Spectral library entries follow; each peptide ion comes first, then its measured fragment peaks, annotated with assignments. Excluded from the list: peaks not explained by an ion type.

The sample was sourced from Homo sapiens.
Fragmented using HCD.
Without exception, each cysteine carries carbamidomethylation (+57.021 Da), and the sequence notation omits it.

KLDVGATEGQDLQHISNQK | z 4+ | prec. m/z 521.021
110.071|0.14 = Imm-H,
129.102|0.27 = y1-18,
186.087|0.13 = internal GQ,
203.102|0.13 = internal TE-28,
231.097|0.12 = internal TE,
301.111|0.13 = internal GQD,
476.244|0.45 = y4,
484.269|0.20 = y8^2+,
513.302|0.30 = b5,
541.783|0.36 = y9^2+,
556.343|0.14 = a6,
584.339|0.58 = b6,
589.329|0.31 = y5,
597.294|0.21 = y10-17^2+,
625.811|0.15 = y11-17^2+,
634.322|1.00 = y11^2+,
667.379|0.28 = b7-18,
685.387|0.15 = b7,
689.836|0.24 = y12-18^2+,
698.846|0.24 = y12^2+,
726.387|0.40 = y6,
749.366|0.13 = y13^2+,
854.447|0.15 = y7
Match confidence: 0.99